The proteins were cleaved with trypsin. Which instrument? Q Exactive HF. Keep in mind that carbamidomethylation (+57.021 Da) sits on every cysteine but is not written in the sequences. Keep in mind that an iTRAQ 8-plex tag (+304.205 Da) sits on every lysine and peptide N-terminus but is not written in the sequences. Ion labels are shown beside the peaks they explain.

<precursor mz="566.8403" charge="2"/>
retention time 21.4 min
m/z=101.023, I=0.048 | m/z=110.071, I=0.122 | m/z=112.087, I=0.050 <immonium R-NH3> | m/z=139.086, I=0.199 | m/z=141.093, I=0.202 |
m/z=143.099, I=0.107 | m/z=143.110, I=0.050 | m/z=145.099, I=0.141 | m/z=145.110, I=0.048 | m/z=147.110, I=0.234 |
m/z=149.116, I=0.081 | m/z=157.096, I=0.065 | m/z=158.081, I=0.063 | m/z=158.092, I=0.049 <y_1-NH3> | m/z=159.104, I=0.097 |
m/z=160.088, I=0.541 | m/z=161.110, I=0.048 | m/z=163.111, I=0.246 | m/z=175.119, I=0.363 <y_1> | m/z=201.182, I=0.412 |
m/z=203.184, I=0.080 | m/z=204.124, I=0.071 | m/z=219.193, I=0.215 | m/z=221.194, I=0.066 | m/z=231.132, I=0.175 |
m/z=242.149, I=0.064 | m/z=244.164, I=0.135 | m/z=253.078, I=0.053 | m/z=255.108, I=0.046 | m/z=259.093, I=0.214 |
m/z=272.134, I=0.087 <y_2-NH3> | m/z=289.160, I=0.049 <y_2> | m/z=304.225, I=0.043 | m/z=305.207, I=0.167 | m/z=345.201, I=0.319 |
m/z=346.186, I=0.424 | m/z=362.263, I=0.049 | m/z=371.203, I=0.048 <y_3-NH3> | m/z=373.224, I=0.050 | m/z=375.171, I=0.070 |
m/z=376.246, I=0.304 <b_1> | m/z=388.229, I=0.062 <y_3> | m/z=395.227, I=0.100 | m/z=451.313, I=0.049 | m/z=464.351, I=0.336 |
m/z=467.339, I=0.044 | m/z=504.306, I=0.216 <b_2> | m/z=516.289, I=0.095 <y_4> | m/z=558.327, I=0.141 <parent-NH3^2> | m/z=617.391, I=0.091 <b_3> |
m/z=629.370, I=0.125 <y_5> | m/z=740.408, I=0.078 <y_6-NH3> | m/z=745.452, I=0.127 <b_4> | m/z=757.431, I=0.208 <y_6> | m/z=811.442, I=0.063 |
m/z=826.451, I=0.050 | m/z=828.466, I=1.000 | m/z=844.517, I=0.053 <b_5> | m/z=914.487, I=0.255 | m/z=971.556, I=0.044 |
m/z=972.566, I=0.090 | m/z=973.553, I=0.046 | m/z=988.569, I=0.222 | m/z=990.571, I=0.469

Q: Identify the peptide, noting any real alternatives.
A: AQLQVNR 99%

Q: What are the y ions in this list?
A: y1, y2, y3, y4, y5 and y6.

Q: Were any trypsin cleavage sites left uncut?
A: Missed sites: 0.

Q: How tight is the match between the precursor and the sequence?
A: theoretical_mz=566.8406; error=-0.6 ppm.

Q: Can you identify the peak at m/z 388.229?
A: The peak at m/z 388.229 is y_3: the last 3 residues (VNR), charge 1+.